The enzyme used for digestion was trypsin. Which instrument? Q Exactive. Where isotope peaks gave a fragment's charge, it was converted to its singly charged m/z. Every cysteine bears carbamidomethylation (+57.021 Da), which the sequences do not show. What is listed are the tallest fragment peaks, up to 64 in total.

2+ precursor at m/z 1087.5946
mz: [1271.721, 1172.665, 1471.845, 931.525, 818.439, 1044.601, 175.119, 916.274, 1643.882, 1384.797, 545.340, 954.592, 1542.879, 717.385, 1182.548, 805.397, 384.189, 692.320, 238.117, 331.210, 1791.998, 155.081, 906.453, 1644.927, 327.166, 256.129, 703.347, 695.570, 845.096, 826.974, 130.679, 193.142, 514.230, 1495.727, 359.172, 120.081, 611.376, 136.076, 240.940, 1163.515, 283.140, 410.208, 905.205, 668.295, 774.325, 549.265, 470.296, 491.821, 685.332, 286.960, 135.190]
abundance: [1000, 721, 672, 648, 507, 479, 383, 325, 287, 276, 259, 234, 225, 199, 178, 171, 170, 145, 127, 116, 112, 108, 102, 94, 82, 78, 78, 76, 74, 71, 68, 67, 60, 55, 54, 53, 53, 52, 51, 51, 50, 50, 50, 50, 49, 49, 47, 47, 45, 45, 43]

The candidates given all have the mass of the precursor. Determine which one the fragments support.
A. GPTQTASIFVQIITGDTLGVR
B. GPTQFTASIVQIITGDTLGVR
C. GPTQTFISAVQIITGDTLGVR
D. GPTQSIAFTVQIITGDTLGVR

GPTQFTASIVQIITGDTLGVR, choice B. Ion matches (b and y): 12 for A, 16 for B, 13 for C and 12 for D.

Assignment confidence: confident, 99%
Peak labels: 175.12 -> y1; 331.21 -> y3; 545.34 -> y5; 717.39 -> y7; 818.44 -> y8; 931.53 -> y9; 1044.60 -> y10; 1172.67 -> y11; 1271.72 -> y12; 1384.80 -> y13; 1471.85 -> y14; 1542.88 -> y15; 155.08 -> b2; 256.13 -> b3; 384.19 -> b4; 703.35 -> b7; 238.12 -> b3-18; 514.23 -> b5-17; 685.33 -> b7-18; 327.17 -> PTQ internal; 120.08 -> immonium F